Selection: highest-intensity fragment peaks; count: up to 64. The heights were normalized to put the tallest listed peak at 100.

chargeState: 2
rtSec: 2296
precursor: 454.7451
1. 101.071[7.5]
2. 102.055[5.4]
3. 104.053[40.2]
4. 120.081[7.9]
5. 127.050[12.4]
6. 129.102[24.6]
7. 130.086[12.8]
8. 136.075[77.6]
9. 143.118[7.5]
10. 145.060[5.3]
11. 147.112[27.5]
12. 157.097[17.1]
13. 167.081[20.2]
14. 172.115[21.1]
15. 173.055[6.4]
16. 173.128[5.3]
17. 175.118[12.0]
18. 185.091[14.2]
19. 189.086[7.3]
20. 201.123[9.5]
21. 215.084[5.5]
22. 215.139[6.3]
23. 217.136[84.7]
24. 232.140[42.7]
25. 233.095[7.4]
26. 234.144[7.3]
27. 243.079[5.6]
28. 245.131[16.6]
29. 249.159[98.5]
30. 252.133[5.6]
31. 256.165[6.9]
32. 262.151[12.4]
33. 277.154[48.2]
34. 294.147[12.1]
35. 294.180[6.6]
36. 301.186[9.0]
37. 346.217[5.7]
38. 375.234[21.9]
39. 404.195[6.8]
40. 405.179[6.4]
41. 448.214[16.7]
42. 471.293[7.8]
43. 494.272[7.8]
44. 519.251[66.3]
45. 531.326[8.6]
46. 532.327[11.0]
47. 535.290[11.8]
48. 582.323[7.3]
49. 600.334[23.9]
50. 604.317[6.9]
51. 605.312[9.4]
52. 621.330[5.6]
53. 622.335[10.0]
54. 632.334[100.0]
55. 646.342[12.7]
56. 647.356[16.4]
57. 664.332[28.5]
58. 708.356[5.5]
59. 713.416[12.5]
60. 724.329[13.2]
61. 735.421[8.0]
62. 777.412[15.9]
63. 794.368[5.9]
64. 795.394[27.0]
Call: LYIATDGR - firm
Chemical formula: C40H65N11O13
Calculated monoisotopic mass: 907.4763 Da
Precursor error: -0.8 ppm
Explained intensity: 42%
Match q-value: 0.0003
From protein: Uncharacterized protein (AXG93_4875s1300, A0A176WMN6)
Location: 427-434
Neutral mass: 907.476 Da
Assignments: 175.118: y1+ | 232.140: y2+ | 448.214: y4+ | 519.251: y5+ | 632.334: y6+ | 795.394: y7+ | 277.154: b2+ | 249.159: a2+ | 145.060: int DG-CO | 173.055: int DG | 136.075: immonium Y

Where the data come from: The sample under study is from Marchantia polymorpha. Sample details: run type: fraction series; material: thallus with rhizoids; pooled conditions: Tak-1, Tak-2, Mpfer-1, Mpmri-1; extract: strong cation exchange fractionation; fraction: SCX fraction 5. Digestion was done with trypsin. Instrument: Q Exactive Plus, HCD.